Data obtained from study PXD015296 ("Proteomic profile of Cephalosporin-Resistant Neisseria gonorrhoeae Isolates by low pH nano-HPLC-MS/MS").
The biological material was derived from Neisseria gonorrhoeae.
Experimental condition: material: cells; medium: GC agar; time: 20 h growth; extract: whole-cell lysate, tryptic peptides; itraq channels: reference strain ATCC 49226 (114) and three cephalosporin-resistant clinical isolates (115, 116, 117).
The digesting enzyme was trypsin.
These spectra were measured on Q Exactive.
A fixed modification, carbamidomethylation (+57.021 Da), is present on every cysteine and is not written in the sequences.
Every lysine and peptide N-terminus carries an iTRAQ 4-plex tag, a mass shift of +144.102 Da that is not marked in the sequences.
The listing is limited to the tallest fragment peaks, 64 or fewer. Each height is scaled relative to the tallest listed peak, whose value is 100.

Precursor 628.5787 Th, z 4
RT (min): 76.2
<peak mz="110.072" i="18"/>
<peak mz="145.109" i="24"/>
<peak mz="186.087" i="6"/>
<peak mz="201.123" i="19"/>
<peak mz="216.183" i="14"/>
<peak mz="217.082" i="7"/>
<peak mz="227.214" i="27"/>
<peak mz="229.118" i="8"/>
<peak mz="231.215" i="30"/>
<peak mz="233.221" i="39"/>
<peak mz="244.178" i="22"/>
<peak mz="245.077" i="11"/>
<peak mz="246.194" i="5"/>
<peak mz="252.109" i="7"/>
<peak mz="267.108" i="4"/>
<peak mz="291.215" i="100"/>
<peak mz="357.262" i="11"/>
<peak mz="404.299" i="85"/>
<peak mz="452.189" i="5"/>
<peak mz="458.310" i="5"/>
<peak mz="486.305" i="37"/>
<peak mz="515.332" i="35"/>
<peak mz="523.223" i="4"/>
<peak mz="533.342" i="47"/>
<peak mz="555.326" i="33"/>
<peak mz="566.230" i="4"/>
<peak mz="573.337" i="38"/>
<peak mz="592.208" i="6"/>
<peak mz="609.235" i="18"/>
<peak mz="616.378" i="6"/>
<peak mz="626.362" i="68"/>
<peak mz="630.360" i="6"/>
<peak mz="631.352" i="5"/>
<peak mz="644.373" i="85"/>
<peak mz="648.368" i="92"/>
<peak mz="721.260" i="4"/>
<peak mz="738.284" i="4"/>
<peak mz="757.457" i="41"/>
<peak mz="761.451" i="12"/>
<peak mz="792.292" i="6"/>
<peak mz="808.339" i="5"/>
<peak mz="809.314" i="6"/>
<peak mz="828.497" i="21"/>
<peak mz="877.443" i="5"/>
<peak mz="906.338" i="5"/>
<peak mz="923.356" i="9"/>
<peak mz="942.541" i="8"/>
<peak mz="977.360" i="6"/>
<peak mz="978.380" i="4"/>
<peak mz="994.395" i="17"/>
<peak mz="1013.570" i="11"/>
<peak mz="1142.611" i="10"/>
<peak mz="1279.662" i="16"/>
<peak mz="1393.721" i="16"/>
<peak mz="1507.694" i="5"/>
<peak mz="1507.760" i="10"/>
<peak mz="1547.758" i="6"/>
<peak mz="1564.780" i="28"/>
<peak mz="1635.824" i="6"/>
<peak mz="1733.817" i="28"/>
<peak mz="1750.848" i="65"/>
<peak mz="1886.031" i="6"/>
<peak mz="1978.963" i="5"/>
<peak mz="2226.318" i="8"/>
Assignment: VLESAIANAEHNNGADIDELK, probability 0.99
Molecular formula: C101[13C]6H175N29[15N]2O38 | Precursor mass error: +0.0 ppm | Explained intensity: 81% | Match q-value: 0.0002 | From protein: Large ribosomal subunit protein uL22 (rplV, Q5F5T2) | Taxon: Neisseria gonorrhoeae | Order not fixed by the main ion series: H11-N12
Ion assignments: 291.215: y1 | 404.299: y2 | 533.342: y3 | 648.368: y4 | 761.451: y5 | 244.178: b1 | 357.262: b2 | 486.305: b3 | 573.337: b4 | 644.373: b5 | 757.457: b6 | 828.497: b7 | 942.541: b8 | 1013.570: b9 | 1142.611: b10 | 1393.721: b12 | 1507.760: b13 | 1564.780: b14 | 1635.824: b15 | 1750.848: b16 | 1978.963: b18 | 515.332: y3-H2O | 630.360: y4-H2O | 555.326: b4-H2O | 626.362: b5-H2O | 1547.758: b14-NH3 | 1733.817: b16-NH3 | 216.183: a1 | 458.310: a3 | 616.378: a5 | 186.087: int(AN) | 201.123: int(DI-CO) | 217.082: int(ES) | 229.118: int(DI) | 245.077: int(DE) | 252.109: int(HN) | 267.108: int(EH) | 452.189: int(NAEH) | 110.072: H immonium | 145.109: intact tag